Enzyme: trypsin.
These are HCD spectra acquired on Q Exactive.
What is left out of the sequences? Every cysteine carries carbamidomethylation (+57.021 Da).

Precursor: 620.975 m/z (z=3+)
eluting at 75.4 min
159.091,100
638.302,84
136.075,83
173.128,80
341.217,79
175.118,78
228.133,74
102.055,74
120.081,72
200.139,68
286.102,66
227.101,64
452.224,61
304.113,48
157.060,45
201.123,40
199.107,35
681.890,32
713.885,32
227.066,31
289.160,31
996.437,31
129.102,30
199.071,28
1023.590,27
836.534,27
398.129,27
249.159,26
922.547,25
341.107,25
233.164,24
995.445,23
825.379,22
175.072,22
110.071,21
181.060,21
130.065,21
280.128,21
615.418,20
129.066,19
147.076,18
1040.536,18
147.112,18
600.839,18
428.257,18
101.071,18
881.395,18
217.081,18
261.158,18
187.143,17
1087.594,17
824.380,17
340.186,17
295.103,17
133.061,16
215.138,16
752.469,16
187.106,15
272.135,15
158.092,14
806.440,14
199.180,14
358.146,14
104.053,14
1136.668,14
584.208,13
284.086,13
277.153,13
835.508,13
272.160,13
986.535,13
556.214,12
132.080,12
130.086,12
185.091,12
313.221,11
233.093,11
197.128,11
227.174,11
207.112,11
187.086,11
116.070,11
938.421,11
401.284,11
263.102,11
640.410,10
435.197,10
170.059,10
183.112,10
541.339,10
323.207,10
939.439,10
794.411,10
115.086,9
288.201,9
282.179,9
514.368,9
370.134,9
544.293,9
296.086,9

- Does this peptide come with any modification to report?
  Yes. Reportable: oxidation on M10.

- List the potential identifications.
  SSEMPELTSM[Oxidation]HTLLLR - 0.99

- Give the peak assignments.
  175.118 is y1 | 288.201 is y2 | 401.284 is y3 | 514.368 is y4 | 615.418 is y5 | 752.469 is y6 | 986.535 is y8 | 1087.594 is y9 | 544.293 is y9^2 | 600.839 is y10^2 | 713.885 is y12^2 | 175.072 is b2 | 304.113 is b3 | 158.092 is y1-NH3 | 835.508 is y7-CH4SO | 922.547 is y8-CH4SO | 1023.590 is y9-CH4SO | 1136.668 is y10-CH4SO | 681.890 is y12-CH4SO^2 | 157.060 is b2-H2O | 286.102 is b3-H2O | 147.076 is a2 | 102.055 is immonium E | 104.053 is immonium M | 110.071 is immonium H
Likely interfering peptide: EDGGGWWYNR [z=2] - 289.160 is y2 | 452.224 is y3 | 638.302 is y4 | 824.380 is y5 | 881.395 is y6 | 938.421 is y7 | 995.445 is y8